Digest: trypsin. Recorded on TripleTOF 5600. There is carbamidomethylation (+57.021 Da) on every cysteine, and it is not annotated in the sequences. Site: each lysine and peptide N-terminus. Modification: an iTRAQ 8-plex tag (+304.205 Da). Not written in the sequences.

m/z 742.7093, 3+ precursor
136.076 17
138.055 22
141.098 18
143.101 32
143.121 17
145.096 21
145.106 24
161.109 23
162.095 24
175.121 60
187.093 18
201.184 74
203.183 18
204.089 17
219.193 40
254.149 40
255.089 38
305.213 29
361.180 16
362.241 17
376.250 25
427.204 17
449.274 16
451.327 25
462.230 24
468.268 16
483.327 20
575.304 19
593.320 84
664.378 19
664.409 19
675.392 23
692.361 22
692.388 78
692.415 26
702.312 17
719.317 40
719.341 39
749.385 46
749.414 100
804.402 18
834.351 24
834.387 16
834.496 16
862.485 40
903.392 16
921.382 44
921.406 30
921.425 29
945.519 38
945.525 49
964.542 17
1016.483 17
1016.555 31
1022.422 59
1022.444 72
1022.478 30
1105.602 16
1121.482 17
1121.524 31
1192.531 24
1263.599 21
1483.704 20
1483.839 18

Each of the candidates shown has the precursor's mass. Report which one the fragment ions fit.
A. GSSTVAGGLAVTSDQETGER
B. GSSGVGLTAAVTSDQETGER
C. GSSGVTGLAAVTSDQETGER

GSSGVGLTAAVTSDQETGER, candidate B. The b and y ion matches total 11 for A, 16 for B and 14 for C.

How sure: secure
Peak labels: 749.414 b6; 593.320 b4; 692.388 b5; 1022.444 y9; 175.121 y1; 945.525 b8-18; 921.382 y8; 862.485 b7; 719.341 y6; 1121.524 y10; 1016.555 b9-18; 305.213 intact tag; 834.351 y7; 462.230 y4; 1192.531 y11; 1263.599 y12; 575.304 b4-18; 702.312 y6-17; 834.496 a7; 449.274 b2; 361.180 y3; 1105.602 b10; 903.392 y8-18